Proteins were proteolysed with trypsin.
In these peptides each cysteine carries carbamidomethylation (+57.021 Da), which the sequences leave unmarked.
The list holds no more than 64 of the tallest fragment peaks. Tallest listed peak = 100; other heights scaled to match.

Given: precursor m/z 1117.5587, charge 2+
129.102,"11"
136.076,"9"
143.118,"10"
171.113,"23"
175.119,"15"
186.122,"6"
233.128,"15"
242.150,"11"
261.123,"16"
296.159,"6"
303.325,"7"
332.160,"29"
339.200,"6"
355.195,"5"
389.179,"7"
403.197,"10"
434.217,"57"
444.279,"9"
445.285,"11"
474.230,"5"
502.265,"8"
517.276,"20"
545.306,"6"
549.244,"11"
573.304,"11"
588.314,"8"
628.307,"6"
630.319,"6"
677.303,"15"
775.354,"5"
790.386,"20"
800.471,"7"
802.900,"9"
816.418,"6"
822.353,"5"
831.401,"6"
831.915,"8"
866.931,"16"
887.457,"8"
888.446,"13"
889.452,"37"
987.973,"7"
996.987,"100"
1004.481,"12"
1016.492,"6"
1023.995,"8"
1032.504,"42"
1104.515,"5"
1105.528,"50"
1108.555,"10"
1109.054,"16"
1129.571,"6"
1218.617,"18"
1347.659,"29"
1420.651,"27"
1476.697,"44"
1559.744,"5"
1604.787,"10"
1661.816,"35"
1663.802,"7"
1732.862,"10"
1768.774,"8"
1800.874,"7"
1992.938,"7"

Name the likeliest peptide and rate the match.
AVAPYAGKEEMTDVLDVQAAR
How sure: confident

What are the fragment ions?
Imm-Y at 136.076; a2 at 143.118; b2 at 171.113; y1 at 175.119; internal GK at 186.122; internal PY-CO at 233.128; b3 at 242.150; internal PY at 261.123; internal APY at 332.160; b4 at 339.200; internal PYAG at 389.179; internal APYA at 403.197; b5 at 502.265; internal PYAGK at 517.276; a6 at 545.306; b6 at 573.304; b7 at 630.319; y14++ at 802.900; y15++ at 831.401; y16++ at 866.931; b9 at 887.457; y18-H2O++ at 987.973; y18++ at 996.987; b10 at 1016.492; y19-NH3++ at 1023.995; y19++ at 1032.504; prec-H2O++ at 1108.555; prec-NH3++ at 1109.054; y11 at 1218.617; y12 at 1347.659; y13 at 1476.697; y14 at 1604.787; y15 at 1661.816; y16 at 1732.862; y18 at 1992.938

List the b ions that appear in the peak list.
b2, b3, b4, b5, b6, b7, b9 and b10.

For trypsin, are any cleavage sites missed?
Missed sites: 1, after K8.